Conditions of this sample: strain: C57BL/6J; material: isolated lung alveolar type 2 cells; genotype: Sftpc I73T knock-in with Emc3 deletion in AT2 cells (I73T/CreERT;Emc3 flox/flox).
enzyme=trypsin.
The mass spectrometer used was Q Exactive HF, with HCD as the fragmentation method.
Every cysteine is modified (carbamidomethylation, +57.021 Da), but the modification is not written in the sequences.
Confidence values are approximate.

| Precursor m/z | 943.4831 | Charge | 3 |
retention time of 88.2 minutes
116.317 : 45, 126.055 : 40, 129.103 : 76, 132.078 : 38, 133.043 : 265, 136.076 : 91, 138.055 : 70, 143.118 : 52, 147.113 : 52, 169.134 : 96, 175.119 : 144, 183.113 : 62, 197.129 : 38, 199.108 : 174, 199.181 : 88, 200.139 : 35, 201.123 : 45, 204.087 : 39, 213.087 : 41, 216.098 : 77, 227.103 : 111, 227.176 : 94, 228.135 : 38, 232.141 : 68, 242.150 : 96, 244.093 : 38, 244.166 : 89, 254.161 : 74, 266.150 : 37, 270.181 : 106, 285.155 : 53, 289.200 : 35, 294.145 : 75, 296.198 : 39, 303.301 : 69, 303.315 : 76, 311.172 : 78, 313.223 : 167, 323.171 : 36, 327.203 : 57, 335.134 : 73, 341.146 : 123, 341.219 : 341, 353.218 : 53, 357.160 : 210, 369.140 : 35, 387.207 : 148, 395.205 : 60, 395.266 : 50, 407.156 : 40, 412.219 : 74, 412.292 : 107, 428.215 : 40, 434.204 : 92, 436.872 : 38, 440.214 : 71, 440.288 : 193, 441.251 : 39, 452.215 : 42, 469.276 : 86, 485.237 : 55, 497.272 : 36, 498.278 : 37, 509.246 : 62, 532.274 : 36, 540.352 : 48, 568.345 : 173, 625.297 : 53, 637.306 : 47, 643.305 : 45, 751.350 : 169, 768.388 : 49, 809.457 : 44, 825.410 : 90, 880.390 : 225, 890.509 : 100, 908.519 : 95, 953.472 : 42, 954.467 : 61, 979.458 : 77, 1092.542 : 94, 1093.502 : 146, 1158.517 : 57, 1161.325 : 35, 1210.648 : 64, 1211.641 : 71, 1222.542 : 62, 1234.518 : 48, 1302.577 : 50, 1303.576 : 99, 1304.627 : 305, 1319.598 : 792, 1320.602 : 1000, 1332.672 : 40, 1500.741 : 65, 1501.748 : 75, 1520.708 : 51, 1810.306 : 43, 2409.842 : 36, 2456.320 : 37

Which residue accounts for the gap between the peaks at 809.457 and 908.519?
The step is 99.062; valine (V) has residue mass 99.068 and matches it.

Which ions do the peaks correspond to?
ion	m/z
y1+	175.12
y2+	232.14
y3+	395.21
y4+	509.25
y5+	637.31
y6+	751.35
y7+	880.39
y8+	979.46
y9+	1093.50
y10+	1222.54
y11+	1319.60
b3+	270.18
b4+	341.22
b5+	440.29
b6+	568.35
b9+	809.46
b10+	908.52
b13+	1210.65
y11-NH3+	1302.58
b10-H2O+	890.51
a2+	129.10
a4+	313.22
a5+	412.29
a6+	540.35
internal GLA	242.15
internal VQG	285.16
internal NYG	335.13
internal PEN	341.15
internal VPEN	440.21
immonium Y	136.08
b13+ iso1	1211.64
y11+ iso1	1320.60

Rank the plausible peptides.
VGLAVQGPSVSSQVTVPENVENQNYGR
Conf.: high
Other contenders: -

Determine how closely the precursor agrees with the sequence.
From the calculated m/z, 943.4773, an error of +6.2 ppm follows.

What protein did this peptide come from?
Low-density lipoprotein receptor-related protein 2 (Lrp2, A2ARV4), residues 4536 to 4562.